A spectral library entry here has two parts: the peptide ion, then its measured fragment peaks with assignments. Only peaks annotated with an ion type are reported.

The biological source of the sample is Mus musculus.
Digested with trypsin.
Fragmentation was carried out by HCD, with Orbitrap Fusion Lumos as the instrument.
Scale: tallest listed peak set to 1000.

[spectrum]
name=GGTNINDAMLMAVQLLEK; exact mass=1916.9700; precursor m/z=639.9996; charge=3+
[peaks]
> [1176.66 80] (y10 isotope)
> [1175.66 57] (y10)
> [1044.62 236] (y9)
> [987.46 237] (b10)
> [970.43 180] (b10-NH3)
> [969.46 236] (b10-H2O)
> [931.53 909] (y8)
> [874.38 356] (b9)
> [856.36 261] (b9-H2O)
> [800.49 1000] (y7)
> [743.33 136] (b8)
> [729.45 582] (y6)
> [726.31 138] (b8-NH3)
> [725.32 140] (b8-H2O)
> [672.29 52] (b7)
> [630.39 315] (y5)
> [613.36 96] (y5-NH3)
> [612.38 82] (y5-H2O)
> [502.33 175] (y4)
> [466.27 44] (y8++)
> [426.20 50] (b5-NH3)
> [412.26 75] (internal AVQL)
> [389.24 159] (y3)
> [312.13 51] (b4-H2O)
> [301.11 78] (internal NDA)
> [299.17 83] (internal AVQ)
> [276.16 120] (y2)
> [273.12 46] (internal GTN)
> [258.14 103] (y2-H2O)
> [245.13 51] (internal ML)
> [228.13 44] (internal NI)
> [217.14 80] (internal ML-CO)
> [216.10 62] (b3)
> [203.08 81] (internal AM)
> [175.09 55] (internal AM-CO)
> [147.11 56] (y1)
> [129.10 55] (y1-H2O)
Confidence: 99%

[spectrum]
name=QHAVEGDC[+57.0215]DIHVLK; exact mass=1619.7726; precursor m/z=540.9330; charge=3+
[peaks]
> [1185.56 154] (y10)
> [1107.46 121] (b10-H2O)
> [1056.52 221] (y9)
> [995.37 176] (b9-NH3)
> [994.37 104] (b9-H2O)
> [884.48 247] (y7)
> [867.43 180] (y7-NH3)
> [724.44 258] (y6)
> [720.30 187] (b7-NH3)
> [719.31 164] (b7-H2O)
> [678.34 149] (y12++)
> [623.26 227] (b11-NH3++)
> [622.76 194] (b11-H2O++)
> [609.41 180] (y5)
> [593.28 135] (y10++)
> [584.28 170] (y10-H2O++)
> [548.25 108] (b5-NH3)
> [535.26 1000] (parent-NH3+++)
> [534.93 596] (parent-H2O+++)
> [528.76 107] (y9++)
> [496.33 285] (y4)
> [442.74 177] (y7++)
> [419.21 146] (b4-NH3)
> [418.22 210] (b4-H2O)
> [359.27 119] (y3)
> [320.14 215] (b3-NH3)
> [305.21 119] (y5++)
> [266.12 186] (b2)
> [260.20 222] (y2)
> [249.10 342] (b2-NH3)
> [248.12 190] (b2-H2O)
> [147.11 413] (y1)
> [133.04 110] (imm. C(cam))
> [130.09 176] (y1-NH3)
> [129.10 226] (y1-H2O)
> [110.07 135] (imm. H)
Confidence: 99%